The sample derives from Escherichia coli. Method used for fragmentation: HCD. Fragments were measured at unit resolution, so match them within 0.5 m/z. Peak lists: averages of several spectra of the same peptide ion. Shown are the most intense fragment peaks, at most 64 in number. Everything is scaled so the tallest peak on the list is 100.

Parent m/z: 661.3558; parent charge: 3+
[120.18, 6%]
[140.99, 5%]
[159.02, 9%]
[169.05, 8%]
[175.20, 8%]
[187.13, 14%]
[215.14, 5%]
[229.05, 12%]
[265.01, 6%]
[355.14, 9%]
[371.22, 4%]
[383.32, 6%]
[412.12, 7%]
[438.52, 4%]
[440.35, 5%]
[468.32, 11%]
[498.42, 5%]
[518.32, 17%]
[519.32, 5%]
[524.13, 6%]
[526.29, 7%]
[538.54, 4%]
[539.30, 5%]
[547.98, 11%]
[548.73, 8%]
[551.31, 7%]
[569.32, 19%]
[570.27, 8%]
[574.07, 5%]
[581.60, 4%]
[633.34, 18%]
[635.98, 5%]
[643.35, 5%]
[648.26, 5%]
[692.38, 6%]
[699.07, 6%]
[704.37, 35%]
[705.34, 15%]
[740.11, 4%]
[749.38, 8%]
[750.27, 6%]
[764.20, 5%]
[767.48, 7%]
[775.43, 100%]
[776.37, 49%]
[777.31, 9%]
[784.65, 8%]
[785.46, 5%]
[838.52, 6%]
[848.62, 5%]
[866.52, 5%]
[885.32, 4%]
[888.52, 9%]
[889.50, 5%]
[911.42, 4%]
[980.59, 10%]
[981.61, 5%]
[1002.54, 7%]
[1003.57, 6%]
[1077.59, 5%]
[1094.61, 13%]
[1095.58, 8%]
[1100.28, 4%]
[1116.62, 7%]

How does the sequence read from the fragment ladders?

The precursor m/z of 661.3558 at charge 3+ translates to a neutral mass of 1981.046 Da.

Series: y; read from: C-terminus; start: water plus a proton (19.018):
y1 175.20: +156.18 = R
y(n) 518.32: +343.12 = a gap, left open
y(n) 633.34: +115.02 = D
y(n) 704.37: +71.03 = A
y(n) 775.43: +71.06 = A
y(n) 888.52: +113.09 = L/I
y(n) 1002.54: +114.02 = N
y(n) 1116.62: +114.08 = N
How far from the last y ion to MH+? 865.43 = a gap, left open

The b-ion series, read from the N-terminus, with a start of 1.007 (one proton):
b2 169.05: +168.04 = perhaps A + P (order unknown)
b3 355.14: +186.09 = W
b4 468.32: +113.18 = L/I
b5 569.32: +101.00 = T
b7 767.48: +198.16 = perhaps P + T, or V + V (order unknown)
b8 866.52: +99.04 = V
b9 980.59: +114.07 = N
b10 1094.61: +114.02 = N

What the steps support is <168.04>WLT<198.16>VNNLAAD<343.12>R; they leave the rest open. Read L as L or I.

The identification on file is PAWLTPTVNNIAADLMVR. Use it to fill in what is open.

PA weighs 168.090, for the gap of 168.04.
PT weighs 198.100, for the gap of 198.16.
LMV weighs 343.193, for the gap of 343.12.
Calculated mass 1981.046 Da; observed 1981.046 Da.

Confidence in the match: 0.99
Peak labels: 775.43 -> y7, 776.37 -> y7 13C, 704.37 -> y6, 569.32 -> b5, 633.34 -> y5, 518.32 -> y4, 705.34 -> y6 13C, 1094.61 -> b10, 547.98 -> b10^2+, 468.32 -> b4, 980.59 -> b9, 355.14 -> b3, 888.52 -> y8, 159.02 -> imm(W), 570.27 -> b5 13C, 169.05 -> b2, 1095.58 -> b10 13C, 175.20 -> y1, 551.31 -> b5-H2O, 1002.54 -> y9, 767.48 -> b7, 1116.62 -> y10, 838.52 -> a8, 1077.59 -> b10-NH3, 889.50 -> y8 13C, 866.52 -> b8, 981.61 -> b9 13C, 519.32 -> y4 13C